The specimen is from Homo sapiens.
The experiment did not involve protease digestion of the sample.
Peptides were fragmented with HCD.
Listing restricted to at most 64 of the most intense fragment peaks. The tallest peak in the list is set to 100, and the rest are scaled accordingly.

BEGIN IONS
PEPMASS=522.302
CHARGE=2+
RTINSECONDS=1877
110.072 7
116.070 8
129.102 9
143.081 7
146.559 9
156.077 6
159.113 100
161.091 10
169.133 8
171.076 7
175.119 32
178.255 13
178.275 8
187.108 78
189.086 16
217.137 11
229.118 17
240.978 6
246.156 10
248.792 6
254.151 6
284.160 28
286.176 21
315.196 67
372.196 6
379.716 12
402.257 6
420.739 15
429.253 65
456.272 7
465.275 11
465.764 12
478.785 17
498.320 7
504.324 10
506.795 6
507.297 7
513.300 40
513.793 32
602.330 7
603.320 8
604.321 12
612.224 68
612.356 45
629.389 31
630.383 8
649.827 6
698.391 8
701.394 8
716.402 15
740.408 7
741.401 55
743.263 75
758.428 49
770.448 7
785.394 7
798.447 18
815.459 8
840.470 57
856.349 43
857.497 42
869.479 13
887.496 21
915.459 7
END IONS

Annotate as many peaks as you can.
| m/z | ion |
|---|---|
| 175.12 | y1 +R |
| 246.16 | y2 +A |
| 402.26 | y3 +R |
| 629.39 | y6 +GGL |
| 315.20 | y6++ |
| 758.43 | y7 +E |
| 379.72 | y7++ |
| 857.50 | y8 +V |
| 429.25 | y8++ |
| 478.79 | y9++ +V |
| 187.11 | b2 +SV |
| 286.18 | b3 +V |
| 798.45 | b8 |
| 869.48 | b9 +A |
| 498.32 | y4-NH3 |
| 612.36 | y6-NH3 |
| 741.40 | y7-NH3 |
| 840.47 | y8-NH3 |
| 420.74 | y8-NH3++ |
| 159.11 | a2 |
| 770.45 | a8 |
| 513.30 | precursor-H2O++ |
| 513.79 | precursor-NH3++ |
| 229.12 | internal VE |

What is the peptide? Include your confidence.
SVVEGGLRAR [0.99]

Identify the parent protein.
Superkiller complex protein 2 (SKIC2, Q15477), residues 994 to 1003.

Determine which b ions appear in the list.
b2, b3, b8 and b9.

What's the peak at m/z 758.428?
What appears at m/z 758.428 is y7, namely the last 7 residues (EGGLRAR), charge 1+.